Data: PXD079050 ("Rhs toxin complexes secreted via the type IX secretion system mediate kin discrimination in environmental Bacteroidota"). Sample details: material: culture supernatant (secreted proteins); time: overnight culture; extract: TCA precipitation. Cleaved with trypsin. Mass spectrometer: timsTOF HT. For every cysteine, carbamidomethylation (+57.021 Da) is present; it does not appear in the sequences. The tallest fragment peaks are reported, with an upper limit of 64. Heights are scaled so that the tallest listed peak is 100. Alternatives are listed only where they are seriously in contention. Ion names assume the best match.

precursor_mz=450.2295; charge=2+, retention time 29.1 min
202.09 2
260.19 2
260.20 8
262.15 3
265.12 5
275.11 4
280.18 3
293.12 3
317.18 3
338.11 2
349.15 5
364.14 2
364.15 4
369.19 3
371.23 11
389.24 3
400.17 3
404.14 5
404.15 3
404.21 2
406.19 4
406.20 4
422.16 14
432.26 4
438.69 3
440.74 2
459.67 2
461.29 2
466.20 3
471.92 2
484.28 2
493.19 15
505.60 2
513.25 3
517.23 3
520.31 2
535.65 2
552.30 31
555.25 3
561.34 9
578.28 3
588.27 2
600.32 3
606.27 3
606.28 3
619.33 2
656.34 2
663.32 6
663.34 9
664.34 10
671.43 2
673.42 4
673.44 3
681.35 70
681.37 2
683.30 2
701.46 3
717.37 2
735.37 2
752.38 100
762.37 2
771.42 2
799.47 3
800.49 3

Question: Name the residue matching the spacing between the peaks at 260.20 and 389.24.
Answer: The peaks are 129.04 apart, matching glutamate (E) with residue mass 129.04.

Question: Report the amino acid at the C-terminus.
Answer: K (lysine).

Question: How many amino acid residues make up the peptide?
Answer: 7 residues long.

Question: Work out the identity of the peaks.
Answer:
- 260.20: y2 +LK
- 389.24: y3 +E
- 552.30: y4 +Y
- 681.35: y5 +E
- 752.38: y6 +A
- 371.23: y3-H2O
- 663.34: y5-H2O
- 735.37: y6-NH3
- 265.12: EY-CO internal
- 293.12: EY internal
- 364.15: AEY internal
- 422.16: EYE internal
- 493.19: AEYE internal

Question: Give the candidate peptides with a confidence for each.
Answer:
* FAEYELK (confident)

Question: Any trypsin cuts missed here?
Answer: It has none.

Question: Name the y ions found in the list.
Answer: y2, y3, y4, y5 and y6.